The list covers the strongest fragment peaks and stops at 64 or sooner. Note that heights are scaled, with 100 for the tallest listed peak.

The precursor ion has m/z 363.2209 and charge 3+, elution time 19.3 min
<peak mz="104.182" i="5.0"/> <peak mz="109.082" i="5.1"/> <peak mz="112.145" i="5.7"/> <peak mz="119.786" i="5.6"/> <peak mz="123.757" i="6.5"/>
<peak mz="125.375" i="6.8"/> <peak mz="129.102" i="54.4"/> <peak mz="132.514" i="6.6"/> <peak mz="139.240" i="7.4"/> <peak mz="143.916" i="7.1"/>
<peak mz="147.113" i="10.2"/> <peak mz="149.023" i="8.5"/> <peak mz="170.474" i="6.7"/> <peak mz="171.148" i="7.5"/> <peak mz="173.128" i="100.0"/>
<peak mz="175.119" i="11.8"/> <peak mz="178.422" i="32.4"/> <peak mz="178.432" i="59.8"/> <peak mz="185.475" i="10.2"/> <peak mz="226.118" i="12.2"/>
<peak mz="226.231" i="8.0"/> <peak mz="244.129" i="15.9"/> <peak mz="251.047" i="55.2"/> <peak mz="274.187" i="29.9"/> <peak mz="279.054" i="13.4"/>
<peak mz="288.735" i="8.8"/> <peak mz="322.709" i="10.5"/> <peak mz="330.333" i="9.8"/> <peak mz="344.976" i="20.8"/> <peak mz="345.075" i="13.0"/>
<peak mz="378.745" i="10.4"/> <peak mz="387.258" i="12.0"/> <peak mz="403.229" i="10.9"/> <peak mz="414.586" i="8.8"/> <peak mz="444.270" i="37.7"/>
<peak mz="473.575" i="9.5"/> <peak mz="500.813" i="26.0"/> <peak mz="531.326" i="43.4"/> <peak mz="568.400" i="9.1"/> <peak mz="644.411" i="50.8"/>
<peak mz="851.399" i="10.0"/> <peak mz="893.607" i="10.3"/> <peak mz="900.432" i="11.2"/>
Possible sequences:
  SLDKLKEVR - firm, 99%
Mods: none; Formula: C47H86N14O15; Calculated monoisotopic mass: 1086.6397 Da; Precursor mass error: +1.1 ppm; Matched intensity: 40%; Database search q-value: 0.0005; Source protein: Apolipoprotein L1 (APOL1, O14791); Organism: Homo sapiens; Neutral mass: 1086.641 Da; Residues the ladder does not order: D3-K4
Ion assignments: y1 (175.119), y2 (274.187), y3 (403.229), y4 (531.326), y5 (644.411), y5^2+ (322.709), y7^2+ (444.270), y8^2+ (500.813), a2 (173.128)

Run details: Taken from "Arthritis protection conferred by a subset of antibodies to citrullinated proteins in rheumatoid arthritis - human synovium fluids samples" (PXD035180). The sample derives from Homo sapiens. Sample details: material: synovial fluid, immunoprecipitated; clinical group: rheumatoid arthritis. Protease: trypsin. These are HCD spectra acquired on Orbitrap Fusion Lumos.